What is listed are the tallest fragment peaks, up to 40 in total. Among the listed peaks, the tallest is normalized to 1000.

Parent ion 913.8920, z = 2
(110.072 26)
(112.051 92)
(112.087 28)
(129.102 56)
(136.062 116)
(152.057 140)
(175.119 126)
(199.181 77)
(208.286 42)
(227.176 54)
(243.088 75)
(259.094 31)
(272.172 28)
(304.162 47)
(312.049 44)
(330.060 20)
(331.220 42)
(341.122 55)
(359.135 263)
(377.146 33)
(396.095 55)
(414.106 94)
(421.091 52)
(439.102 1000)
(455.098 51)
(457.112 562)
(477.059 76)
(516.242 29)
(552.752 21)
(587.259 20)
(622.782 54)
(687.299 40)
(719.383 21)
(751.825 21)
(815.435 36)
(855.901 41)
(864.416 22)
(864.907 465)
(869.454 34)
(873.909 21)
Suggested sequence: LLEEAS(ph)EEEEQERR
Confidence in the match: almost certain
Other candidates: none close
PTMs: phosphorylation on S6
Mass error: -2.0 ppm
Matched intensity: 23%
Backbone bonds with an ion: 4 of 13
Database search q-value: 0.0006
Protein match: ADF-H domain-containing protein (NCU00432, U9W3H7)
Species: Neurospora crassa
Order not shown by the fragments: E3-S6, E7-E12
Annotated peaks:
175.119  y1
331.220  y2
552.752  y8^2
227.176  b2
587.259  y9-H3PO4^2
622.782  y10-H3PO4^2
687.299  y11-H3PO4^2
751.825  y12-H3PO4^2
199.181  a2
864.907  p-H3PO4^2
112.087  imm(R-NH3)

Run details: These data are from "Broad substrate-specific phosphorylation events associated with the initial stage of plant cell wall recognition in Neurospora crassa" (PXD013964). This sample is of Neurospora crassa origin. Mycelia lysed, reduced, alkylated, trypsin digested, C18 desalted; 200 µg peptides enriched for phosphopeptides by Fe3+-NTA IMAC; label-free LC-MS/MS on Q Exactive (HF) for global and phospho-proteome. Protease: trypsin.